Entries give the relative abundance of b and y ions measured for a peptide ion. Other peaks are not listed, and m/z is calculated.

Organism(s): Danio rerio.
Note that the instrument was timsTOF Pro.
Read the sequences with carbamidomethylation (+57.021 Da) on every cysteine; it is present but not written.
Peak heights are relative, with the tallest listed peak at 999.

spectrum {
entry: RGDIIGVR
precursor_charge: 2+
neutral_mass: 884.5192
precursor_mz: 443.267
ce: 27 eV
#Mass | Relative | Ion
274.187 | 394 | y2+
329.157 | 509 | b3+
331.209 | 336 | y3+
442.241 | 106 | b4+
444.293 | 211 | y4+
555.325 | 490 | b5+
557.377 | 999 | y5+
612.346 | 634 | b6+
672.404 | 230 | y6+
711.415 | 221 | b7+
729.425 | 778 | y7+
}

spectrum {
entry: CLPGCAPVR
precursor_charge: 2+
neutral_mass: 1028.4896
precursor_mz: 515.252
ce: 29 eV
#Mass | Relative | Ion
274.187 | 601 | y2+
371.240 | 265 | y3+
428.196 | 306 | b4+
442.277 | 877 | y4+
602.308 | 693 | y5+
659.329 | 204 | y6+
756.382 | 999 | y7+
}

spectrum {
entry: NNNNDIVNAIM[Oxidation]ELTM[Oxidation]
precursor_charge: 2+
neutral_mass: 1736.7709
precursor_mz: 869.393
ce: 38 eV
#Mass | Relative | Ion
229.093 | 302 | b2+
267.101 | 697 | y2+
380.185 | 302 | y3+
457.179 | 407 | b4+
509.228 | 290 | y4+
572.206 | 953 | b5+
656.263 | 476 | y5+
685.290 | 999 | b6+
769.347 | 244 | y6+
784.358 | 523 | b7+
898.401 | 337 | b8+
954.427 | 232 | y8+
969.438 | 221 | b9+
1082.522 | 105 | b10+
1229.558 | 453 | b11+
1358.600 | 488 | b12+
}

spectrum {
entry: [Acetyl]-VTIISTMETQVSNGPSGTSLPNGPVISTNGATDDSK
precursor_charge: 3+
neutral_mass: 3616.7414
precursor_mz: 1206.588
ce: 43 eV
#Mass | Relative | Ion
234.145 | 207 | y2+
349.172 | 99 | y3+
356.218 | 486 | b3+
464.199 | 963 | y4+
469.302 | 486 | b4+
556.334 | 234 | b5+
565.246 | 594 | y5+
636.284 | 288 | y6+
652.820 | 513 | y13++
657.382 | 90 | b6+
681.331 | 333 | y14++
693.305 | 666 | y7+
786.879 | 999 | y16++
788.422 | 639 | b7+
807.348 | 261 | y8+
843.421 | 333 | y17++
886.937 | 279 | y18++
908.396 | 261 | y9+
917.465 | 189 | b8+
937.461 | 531 | y19++
965.971 | 225 | y20++
995.428 | 522 | y10+
1009.487 | 504 | y21++
1018.513 | 90 | b9+
1058.014 | 234 | y22++
1086.524 | 81 | y23++
1108.512 | 495 | y11+
1143.546 | 396 | y24++
1146.571 | 90 | b10+
1187.062 | 477 | y25++
1236.596 | 423 | y26++
1245.640 | 369 | b11+
1351.149 | 396 | y28++
1361.654 | 297 | y14+
1415.671 | 378 | y29++
1572.750 | 216 | y16+
1575.231 | 369 | y32++
}

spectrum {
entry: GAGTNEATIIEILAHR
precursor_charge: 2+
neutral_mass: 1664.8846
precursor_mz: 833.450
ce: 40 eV
#Mass | Relative | Ion
287.135 | 530 | b4+
312.178 | 265 | y2+
383.215 | 184 | y3+
401.178 | 958 | b5+
496.299 | 184 | y4+
530.221 | 897 | b6+
601.258 | 408 | b7+
609.383 | 999 | y5+
702.305 | 795 | b8+
738.426 | 489 | y6+
815.389 | 489 | b9+
851.510 | 224 | y7+
928.473 | 408 | b10+
964.594 | 591 | y8+
1065.641 | 979 | y9+
1136.679 | 550 | y10+
1265.721 | 224 | y11+
1379.764 | 184 | y12+
}